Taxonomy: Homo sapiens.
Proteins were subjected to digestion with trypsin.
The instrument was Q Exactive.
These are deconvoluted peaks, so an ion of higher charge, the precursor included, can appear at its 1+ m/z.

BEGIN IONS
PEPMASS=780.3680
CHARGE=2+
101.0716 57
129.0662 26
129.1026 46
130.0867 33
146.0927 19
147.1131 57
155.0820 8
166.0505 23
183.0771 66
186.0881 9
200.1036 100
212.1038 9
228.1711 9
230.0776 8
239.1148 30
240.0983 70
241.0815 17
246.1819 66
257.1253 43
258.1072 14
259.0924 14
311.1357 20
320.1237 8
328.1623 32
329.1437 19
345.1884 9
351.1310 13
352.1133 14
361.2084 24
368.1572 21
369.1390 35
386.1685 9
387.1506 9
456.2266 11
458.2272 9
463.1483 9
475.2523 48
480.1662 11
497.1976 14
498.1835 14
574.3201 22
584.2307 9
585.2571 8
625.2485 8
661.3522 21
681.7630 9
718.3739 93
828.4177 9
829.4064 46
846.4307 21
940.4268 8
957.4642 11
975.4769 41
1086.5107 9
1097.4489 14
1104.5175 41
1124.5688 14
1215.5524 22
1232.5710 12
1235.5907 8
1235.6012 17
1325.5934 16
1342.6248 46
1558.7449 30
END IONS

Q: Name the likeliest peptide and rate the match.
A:
#1 AQQQEEQGSVNDVK (very high)

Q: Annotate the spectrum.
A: Q immonium = 101.0716, y1-H2O = 129.1026, y1-NH3 = 130.0867, y1 = 147.1131, b2-NH3 = 183.0771, internal QG = 186.0881, b2 = 200.1036, y2-H2O = 228.1711, internal ND = 230.0776, internal QE-H2O = 240.0983, internal EE-H2O = 241.0815, y2 = 246.1819, internal QQ = 257.1253, internal QE = 258.1072, internal EE = 259.0924, b3-NH3 = 311.1357, b3 = 328.1623, internal VND = 329.1437, y3 = 361.2084, internal QQE-H2O = 368.1572, internal QEE-H2O = 369.1390, internal QQE = 386.1685, internal QEE = 387.1506, y4-NH3 = 458.2272, y4 = 475.2523, y5 = 574.3201, y6 = 661.3522, y7 = 718.3739, y8-H2O = 828.4177, y8-NH3 = 829.4064, y8 = 846.4307, y9-H2O = 957.4642, y9 = 975.4769, y10-H2O = 1086.5107, y10 = 1104.5175, y11-NH3 = 1215.5524, y11 = 1232.5710, y12-H2O = 1342.6248